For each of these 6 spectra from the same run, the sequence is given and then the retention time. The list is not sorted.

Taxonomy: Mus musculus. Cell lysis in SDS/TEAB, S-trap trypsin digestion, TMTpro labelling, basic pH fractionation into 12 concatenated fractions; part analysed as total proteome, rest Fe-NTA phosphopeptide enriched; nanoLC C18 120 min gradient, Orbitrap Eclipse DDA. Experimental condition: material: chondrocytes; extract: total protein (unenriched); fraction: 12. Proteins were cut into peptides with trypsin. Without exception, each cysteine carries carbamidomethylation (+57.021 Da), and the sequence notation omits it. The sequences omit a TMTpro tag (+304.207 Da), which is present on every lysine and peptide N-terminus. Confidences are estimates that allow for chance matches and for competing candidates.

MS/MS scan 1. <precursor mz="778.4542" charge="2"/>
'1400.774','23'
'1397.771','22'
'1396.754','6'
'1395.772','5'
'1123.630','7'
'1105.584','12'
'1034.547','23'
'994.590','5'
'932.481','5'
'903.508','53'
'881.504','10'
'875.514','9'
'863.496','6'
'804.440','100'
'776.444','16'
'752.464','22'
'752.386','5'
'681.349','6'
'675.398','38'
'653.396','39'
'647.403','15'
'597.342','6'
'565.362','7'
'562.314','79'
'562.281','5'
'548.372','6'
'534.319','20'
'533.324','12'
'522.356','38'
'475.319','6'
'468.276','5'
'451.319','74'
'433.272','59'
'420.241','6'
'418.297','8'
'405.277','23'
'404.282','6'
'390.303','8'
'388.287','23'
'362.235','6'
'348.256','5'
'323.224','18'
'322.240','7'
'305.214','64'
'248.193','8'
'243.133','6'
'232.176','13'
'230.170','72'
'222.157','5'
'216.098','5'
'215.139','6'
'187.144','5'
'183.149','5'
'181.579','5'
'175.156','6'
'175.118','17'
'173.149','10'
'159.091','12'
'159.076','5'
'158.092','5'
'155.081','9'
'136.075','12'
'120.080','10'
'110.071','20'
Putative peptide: QEIEVMAK, confident, 99%
Assigned peaks:
y1+ +K 451.319
y2+ +A 522.356
y3+ +M 653.396
y4+ +V 752.464
y5+ +E 881.504
y6+ +I 994.590
y7+ +E 1123.630
b1+ +Q 433.272
b2+ +E 562.314
b3+ +I 675.398
b4+ +E 804.440
b5+ +V 903.508
b6+ +M 1034.547
b7+ +A 1105.584
y5-H2O+ 863.496
a1+ 405.277
a2+ 534.319
a3+ 647.403
a4+ 776.444
a5+ 875.514
internal-EI-CO 215.139
internal-EI 243.133
tag ion 305.214
RT (min): 72.5

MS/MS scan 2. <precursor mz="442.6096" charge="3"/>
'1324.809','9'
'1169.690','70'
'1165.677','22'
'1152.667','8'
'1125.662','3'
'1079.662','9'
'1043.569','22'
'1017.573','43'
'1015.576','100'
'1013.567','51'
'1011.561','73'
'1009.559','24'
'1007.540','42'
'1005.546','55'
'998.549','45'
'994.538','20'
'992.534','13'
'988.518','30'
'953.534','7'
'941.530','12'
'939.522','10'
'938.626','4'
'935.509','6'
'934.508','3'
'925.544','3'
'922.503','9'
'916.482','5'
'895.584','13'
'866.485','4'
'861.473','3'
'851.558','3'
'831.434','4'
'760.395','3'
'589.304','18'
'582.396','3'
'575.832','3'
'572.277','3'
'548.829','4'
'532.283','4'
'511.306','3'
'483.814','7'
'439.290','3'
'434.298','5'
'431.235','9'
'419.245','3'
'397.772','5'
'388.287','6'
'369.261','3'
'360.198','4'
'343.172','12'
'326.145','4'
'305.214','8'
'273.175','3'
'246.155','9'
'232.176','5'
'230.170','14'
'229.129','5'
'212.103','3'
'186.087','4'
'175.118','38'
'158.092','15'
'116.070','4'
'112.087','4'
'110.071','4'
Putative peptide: KGTANAR, confident, 99%
Assigned peaks:
y1+ +R 175.118
y2+ +A 246.155
y3+ +N 360.198
y4+ +A 431.235
y5+ +T 532.283
y6+ +G 589.304
b1++ +K 369.261
b2++ +G 397.772
b3+ +T 895.584
b4++ +A 483.814
y1-NH3+ 158.092
y2-NH3+ 229.129
y3-NH3+ 343.172
y6-NH3+ 572.277
b3-H2O++ 439.290
immonium R-NH3 112.087
tag ion 305.214
RT (min): 24.1

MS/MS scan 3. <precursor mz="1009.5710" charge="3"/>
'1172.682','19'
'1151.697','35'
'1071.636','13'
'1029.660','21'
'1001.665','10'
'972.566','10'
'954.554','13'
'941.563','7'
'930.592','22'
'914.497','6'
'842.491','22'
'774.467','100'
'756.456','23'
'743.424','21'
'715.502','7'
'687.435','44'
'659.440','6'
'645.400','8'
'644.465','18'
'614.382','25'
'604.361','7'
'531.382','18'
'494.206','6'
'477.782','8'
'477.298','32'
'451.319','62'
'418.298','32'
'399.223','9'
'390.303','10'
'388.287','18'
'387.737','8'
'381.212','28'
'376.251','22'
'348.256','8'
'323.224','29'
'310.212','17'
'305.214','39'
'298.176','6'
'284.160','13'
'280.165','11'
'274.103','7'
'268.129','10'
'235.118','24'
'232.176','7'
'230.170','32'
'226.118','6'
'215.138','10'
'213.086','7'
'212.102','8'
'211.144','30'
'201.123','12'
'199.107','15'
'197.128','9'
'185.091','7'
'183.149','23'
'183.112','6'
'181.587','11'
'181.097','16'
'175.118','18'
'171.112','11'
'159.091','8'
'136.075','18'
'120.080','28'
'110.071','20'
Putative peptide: ATPLSPTVTLSMSADVPLVVEYK, confident, 99%
Assigned peaks:
y1+ +K 451.319
y2+ +Y 614.382
y3+ +E 743.424
y4+ +V 842.491
y5+ +V 941.563
y7+ +PL 1151.697
b1+ +A 376.251
b2+ +T 477.298
b4+ +PL 687.435
b5+ +S 774.467
b7+ +PT 972.566
b8+ +V 1071.636
b9+ +T 1172.682
b5-H2O+ 756.456
b7-H2O+ 954.554
a1+ 348.256
a4+ 659.440
internal-TP-CO 171.112
internal-TP-H2O 181.097
internal-LS-H2O 183.112
internal-PL-CO 183.149
internal-SP 185.091
internal-VP 197.128
internal-TP 199.107
internal-LS 201.123
internal-PL 211.144
internal-TL 215.138
internal-SAD 274.103
internal-PLS-H2O 280.165
internal-PLS 298.176
internal-VPL 310.212
internal-TPLS 399.223
immonium Y 136.075
tag ion 305.214
RT (min): 121.8

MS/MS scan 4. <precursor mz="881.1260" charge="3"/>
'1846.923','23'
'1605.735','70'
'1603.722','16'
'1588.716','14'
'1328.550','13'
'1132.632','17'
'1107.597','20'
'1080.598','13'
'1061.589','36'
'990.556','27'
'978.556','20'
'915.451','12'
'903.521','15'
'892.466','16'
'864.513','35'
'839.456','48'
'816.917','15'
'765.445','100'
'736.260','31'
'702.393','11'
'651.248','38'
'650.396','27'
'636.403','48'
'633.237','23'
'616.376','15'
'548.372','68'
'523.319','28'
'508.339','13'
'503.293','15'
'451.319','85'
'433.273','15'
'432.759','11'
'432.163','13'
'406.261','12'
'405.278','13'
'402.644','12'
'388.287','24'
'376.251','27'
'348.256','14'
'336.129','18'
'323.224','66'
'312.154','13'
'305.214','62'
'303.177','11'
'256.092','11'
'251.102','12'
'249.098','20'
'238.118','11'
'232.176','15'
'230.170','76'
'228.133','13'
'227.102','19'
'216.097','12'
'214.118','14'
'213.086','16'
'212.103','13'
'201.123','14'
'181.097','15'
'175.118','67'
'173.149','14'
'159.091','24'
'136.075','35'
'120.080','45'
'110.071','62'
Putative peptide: AFLEVNEEGSEAAASTSVVITGR, confident, 98%
Assigned peaks:
y1+ +R 175.118
y10+ 990.556
y11+ +A 1061.589
y12+ +A 1132.632
b1+ +A 376.251
b2+ +F 523.319
b3+ +L 636.403
b4+ +E 765.445
b5+ +V 864.513
b6+ +N 978.556
b7+ +E 1107.597
a1+ 348.256
internal-AAA 214.118
immonium F 120.080
tag ion 305.214
RT (min): 104.4

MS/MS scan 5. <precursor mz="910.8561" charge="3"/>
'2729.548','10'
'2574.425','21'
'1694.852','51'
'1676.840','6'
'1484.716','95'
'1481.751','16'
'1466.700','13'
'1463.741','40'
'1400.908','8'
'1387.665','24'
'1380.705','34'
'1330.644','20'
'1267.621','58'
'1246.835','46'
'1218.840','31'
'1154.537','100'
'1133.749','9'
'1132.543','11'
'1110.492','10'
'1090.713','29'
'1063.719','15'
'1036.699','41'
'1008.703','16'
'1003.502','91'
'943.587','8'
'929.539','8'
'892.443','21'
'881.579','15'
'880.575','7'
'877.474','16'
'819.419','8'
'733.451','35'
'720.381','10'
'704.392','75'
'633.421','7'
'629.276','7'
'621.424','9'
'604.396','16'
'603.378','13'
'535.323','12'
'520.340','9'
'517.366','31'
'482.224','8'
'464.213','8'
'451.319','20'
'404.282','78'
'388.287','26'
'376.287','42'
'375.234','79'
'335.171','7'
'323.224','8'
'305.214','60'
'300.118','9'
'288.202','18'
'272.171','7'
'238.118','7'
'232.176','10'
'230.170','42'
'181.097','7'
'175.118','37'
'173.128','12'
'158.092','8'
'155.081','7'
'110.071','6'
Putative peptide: VISKPLPGPTEPSDTLDSIR, confident, 99%
Assigned peaks:
y1+ +R 175.118
y2+ +I 288.202
y3+ +S 375.234
y6+ +TLD 704.392
y7+ +D 819.419
y9+ +PS 1003.502
y10+ +E 1132.543
y12+ +PT 1330.644
y13+ +G 1387.665
y14+ +P 1484.716
y16+ +PL 1694.852
b1+ +V 404.282
b2+ +I 517.366
b3+ +S 604.396
b4+ +K 1036.699
b5+ +P 1133.749
b6+ +L 1246.835
b8+ +PG 1400.908
y1-NH3+ 158.092
y14-H2O+ 1466.700
y16-H2O+ 1676.840
a1+ 376.287
a4+ 1008.703
a6+ 1218.840
internal-PG 155.081
internal-PSD 300.118
internal-PGPTE 482.224
internal-SK 520.340
internal-PSDTLD 629.276
internal-ISK 633.421
tag ion 305.214
RT (min): 87.6

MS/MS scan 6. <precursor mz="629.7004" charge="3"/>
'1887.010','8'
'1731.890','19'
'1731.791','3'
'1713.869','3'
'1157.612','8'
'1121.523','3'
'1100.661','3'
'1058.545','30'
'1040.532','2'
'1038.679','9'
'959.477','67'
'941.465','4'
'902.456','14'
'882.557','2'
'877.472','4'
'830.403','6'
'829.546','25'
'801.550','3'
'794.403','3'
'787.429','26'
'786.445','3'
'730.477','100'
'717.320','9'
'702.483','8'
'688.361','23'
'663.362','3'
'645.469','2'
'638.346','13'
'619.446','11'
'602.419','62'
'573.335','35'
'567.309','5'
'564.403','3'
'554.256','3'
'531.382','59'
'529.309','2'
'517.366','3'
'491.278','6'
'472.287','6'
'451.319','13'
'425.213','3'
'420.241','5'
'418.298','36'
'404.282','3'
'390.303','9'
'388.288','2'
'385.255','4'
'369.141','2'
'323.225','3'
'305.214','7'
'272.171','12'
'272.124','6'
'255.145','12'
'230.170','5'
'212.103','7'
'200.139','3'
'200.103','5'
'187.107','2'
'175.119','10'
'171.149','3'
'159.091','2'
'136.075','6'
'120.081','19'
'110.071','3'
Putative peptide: ILAQVVGDVDTSLPR, confident, 99%
Assigned peaks:
y1+ +R 175.119
y2+ +P 272.171
y3+ +L 385.255
y4+ +S 472.287
y5+ +T 573.335
y6+ +D 688.361
y7+ +V 787.429
y8+ +D 902.456
y9+ +G 959.477
y10+ +V 1058.545
y11+ +V 1157.612
b1+ +I 418.298
b2+ +L 531.382
b3+ +A 602.419
b4+ +Q 730.477
b5+ +V 829.546
b8+ +VGD 1100.661
y2-NH3+ 255.145
y9-H2O+ 941.465
y10-H2O+ 1040.532
a1+ 390.303
a4+ 702.483
a5+ 801.550
internal-AQ 200.103
internal-VGD 272.124
tag ion 305.214
RT (min): 116.8